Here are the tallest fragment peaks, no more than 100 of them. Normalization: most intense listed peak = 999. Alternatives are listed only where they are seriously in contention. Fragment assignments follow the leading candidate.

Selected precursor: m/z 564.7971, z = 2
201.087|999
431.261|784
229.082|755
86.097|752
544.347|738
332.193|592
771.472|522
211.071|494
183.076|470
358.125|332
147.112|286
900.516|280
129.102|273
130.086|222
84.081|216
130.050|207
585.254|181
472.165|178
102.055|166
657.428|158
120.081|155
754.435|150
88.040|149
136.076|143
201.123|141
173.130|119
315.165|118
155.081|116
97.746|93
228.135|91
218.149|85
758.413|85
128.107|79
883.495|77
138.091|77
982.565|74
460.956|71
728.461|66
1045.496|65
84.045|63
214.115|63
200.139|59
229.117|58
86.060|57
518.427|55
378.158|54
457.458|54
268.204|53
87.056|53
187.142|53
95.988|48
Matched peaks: 147.11 (y1 +K), 218.15 (y2 +A), 332.19 (y3 +N), 431.26 (y4 +V), 544.35 (y5 +I), 657.43 (y6 +L), 771.47 (y7 +N), 900.52 (y8 +E), 229.08 (b2 +[Acetyl]-DA), 358.13 (b3 +E), 472.17 (b4 +N), 585.25 (b5 +L), 129.10 (y1-H2O), 130.09 (y1-NH3), 200.14 (y2-H2O), 201.12 (y2-NH3), 315.17 (y3-NH3), 883.50 (y8-NH3), 211.07 (b2-H2O), 130.05 (a1), 201.09 (a2), 228.14 (int NL), 84.05 (E-H2O immonium), 84.08 (K-NH3 immonium), 86.10 (L/I immonium), 87.06 (N immonium), 88.04 (D immonium), 102.06 (E immonium)
Ranking: {"[Acetyl]-DAENLIVNAK": "fairly confident"}
PTMs: acetylation on the N-terminus
Chemical formula: C48H81N13O18
Matched intensity: 80%
Cleavages seen: 8 of 9
Protein match: Tetratricopeptide repeat-containing protein (SAMN05444388_105333, A0A1M5PDG3)
Protein positions: 46-55
Species: Flavobacterium johnsoniae
Neutral mass: 1127.580 Da
Order taken from the database: D1-A2

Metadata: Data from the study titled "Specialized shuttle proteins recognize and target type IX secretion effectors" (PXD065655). Sample species: Flavobacterium johnsoniae. Recorded for this sample: strain: CJ1827 (streptomycin-resistant derivative of ATCC 17061); material: cell lysate; medium: Casitone Yeast Extract (CYE); extract: anti-GFP co-immunoprecipitation after DSSO cross-linking. Digestion: trypsin. Mass spectrometer: Q Exactive Plus. Where isotope peaks gave a fragment's charge, it was converted to its singly charged m/z.